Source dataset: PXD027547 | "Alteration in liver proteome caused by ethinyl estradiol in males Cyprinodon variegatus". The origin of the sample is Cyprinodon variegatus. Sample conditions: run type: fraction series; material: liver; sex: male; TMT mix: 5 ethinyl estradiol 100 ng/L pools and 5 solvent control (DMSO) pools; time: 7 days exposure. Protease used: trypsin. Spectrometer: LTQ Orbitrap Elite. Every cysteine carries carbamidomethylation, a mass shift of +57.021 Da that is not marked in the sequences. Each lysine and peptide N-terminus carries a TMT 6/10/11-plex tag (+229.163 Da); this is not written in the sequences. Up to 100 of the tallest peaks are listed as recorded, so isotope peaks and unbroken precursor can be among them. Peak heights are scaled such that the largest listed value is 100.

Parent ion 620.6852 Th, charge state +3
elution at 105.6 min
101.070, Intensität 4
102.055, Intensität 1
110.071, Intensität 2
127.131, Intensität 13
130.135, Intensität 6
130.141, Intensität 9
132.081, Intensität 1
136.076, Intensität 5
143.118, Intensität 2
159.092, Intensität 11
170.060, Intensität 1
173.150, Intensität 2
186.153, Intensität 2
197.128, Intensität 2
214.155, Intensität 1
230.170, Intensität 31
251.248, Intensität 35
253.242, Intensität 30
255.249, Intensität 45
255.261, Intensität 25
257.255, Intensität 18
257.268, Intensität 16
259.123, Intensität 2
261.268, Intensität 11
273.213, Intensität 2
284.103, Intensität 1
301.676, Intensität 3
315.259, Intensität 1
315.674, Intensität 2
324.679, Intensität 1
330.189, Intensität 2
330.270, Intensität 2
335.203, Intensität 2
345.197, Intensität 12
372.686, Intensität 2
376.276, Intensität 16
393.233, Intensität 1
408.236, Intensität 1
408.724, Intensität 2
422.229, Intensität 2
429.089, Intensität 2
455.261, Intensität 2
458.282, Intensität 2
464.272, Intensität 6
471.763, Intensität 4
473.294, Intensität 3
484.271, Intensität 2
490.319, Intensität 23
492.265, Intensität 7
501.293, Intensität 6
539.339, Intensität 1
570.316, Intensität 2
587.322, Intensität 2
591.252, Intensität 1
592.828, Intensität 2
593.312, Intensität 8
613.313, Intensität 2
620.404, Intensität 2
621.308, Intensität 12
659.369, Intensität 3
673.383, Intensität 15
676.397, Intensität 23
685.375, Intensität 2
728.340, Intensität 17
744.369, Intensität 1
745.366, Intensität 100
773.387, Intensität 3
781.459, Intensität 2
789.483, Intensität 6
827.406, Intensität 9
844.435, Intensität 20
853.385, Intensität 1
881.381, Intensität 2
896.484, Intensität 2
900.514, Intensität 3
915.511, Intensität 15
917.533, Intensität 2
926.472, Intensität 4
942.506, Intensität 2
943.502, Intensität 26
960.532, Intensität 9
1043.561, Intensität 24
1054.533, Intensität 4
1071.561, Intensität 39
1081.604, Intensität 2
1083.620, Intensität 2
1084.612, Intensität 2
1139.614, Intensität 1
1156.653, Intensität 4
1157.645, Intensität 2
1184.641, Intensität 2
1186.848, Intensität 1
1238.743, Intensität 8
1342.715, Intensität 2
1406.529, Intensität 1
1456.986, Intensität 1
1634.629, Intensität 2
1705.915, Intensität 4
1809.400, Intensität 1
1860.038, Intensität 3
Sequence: DREDVVQIWNK
P(correct): 0.99
PTMs: only the fixed ones
Precursor mass error: +1.7 ppm
Bond coverage: 10 of 10
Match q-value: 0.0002
Source protein: Eukaryotic translation initiation factor 4E family member 3 (A0A3Q2EGU1)
Species: Cyprinodon variegatus
Stretches of unproven order: none
Fragment annotation: y1 = 376.276, y2 = 490.319, y3 = 676.397, y4 = 789.483, y5 = 917.533, b1 = 345.197, b2 = 501.293, b3^2+ = 315.674, b4 = 745.366, b5 = 844.435, b6 = 943.502, b7 = 1071.561, b8 = 1184.641, b8^2+ = 592.828, y3-NH3 = 659.369, y3-NH3^2+ = 330.189, y5-NH3 = 900.514, y9-NH3 = 1342.715, b2-NH3 = 484.271, b3-NH3 = 613.313, b4-NH3 = 728.340, b5-NH3 = 827.406, b6-NH3 = 926.472, b7-NH3 = 1054.533, a6 = 915.511, a7 = 1043.561, a8 = 1156.653, prec = 1860.038, Imm-Q = 101.070, Imm-E = 102.055, Imm-W = 159.092, intact tag = 230.170, tag reporter = 127.131, tag reporter = 130.135, tag reporter = 130.141